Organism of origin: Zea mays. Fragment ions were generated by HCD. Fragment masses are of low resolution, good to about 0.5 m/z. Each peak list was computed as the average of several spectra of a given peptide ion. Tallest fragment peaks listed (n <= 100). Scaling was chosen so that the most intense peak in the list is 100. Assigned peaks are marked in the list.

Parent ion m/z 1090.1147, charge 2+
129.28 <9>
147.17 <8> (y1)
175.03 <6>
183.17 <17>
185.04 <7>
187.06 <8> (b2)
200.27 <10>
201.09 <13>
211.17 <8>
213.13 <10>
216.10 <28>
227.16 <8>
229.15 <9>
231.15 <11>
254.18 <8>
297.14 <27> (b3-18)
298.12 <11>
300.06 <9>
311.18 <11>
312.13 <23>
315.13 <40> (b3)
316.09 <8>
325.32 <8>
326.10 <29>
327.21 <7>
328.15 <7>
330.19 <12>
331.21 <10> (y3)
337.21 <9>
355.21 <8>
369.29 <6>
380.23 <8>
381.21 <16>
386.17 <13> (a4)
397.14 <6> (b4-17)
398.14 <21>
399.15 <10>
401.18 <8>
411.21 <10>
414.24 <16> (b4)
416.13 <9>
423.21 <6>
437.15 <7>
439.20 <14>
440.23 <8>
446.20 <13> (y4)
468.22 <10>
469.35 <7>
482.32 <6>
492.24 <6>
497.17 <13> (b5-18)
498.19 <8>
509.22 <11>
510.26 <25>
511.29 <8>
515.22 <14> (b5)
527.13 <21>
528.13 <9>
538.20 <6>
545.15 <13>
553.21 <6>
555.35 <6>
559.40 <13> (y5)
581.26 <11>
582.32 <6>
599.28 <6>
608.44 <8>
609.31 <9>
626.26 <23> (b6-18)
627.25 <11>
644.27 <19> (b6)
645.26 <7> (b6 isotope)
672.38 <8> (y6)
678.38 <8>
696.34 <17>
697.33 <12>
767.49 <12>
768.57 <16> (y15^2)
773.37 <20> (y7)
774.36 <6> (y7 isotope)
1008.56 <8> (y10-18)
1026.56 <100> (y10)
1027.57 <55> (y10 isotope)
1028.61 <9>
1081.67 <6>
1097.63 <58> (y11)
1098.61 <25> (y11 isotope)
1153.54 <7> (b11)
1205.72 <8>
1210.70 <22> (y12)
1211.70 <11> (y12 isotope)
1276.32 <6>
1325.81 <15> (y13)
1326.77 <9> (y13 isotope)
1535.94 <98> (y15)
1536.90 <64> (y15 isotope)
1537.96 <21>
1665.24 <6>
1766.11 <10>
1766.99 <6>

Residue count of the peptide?
The peptide has 21 residues.

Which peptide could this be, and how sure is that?
VSQVTEPLDIAPGVTLLDALK - secure

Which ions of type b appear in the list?
b2, b3, b4, b5, b6 and b11.

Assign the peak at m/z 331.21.
The identity of the m/z 331.21 peak is y3: the last 3 residues (ALK), charge 1+.